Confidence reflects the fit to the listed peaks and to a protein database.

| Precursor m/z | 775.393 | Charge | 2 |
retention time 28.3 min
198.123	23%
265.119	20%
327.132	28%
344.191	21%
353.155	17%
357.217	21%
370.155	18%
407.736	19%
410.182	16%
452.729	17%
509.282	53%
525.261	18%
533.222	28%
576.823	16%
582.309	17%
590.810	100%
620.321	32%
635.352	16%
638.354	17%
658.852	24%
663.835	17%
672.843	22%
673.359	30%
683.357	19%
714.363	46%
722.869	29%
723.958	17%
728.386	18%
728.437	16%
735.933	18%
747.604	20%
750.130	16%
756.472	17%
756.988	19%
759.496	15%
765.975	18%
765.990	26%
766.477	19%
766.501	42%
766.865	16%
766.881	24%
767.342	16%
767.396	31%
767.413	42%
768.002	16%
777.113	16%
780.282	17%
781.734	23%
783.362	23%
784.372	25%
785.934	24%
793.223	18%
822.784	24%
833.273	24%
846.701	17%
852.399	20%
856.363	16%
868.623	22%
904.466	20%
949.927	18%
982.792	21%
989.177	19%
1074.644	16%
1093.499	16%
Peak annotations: 370.155 y3+ +YTS | 533.222 y4+ +Y | 783.362 y6+ +HI | 1093.499 y8+ +YF | 344.191 b3+ +NKT | 767.413 b6+ +LYF | 904.466 b7+ +H | 452.729 b7++ | 509.282 b8++ +I | 590.810 b9++ +Y | 722.869 b11++ +YT | 582.309 b9-NH3++ | 663.835 b10-NH3++ | 714.363 b11-NH3++ | 766.881 prec-NH3++
Candidates, best first:
1. NKTLYFHIYYTS [99%]
Modifications: none; Theoretical neutral mass: 1548.7613 Da; Share of listed intensity explained: 32%; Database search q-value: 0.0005; Protein's organism: Mus musculus; Order not shown by the fragments: N1-T3, Y5-F6, Y10-T11

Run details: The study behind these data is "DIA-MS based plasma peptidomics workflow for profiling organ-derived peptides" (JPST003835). Sample: Mus musculus. Recorded for this sample: material: cerebellum; extract: endogenous peptide extract. The peptides were measured without protease digestion. Mass spectrometer used: timsTOF HT.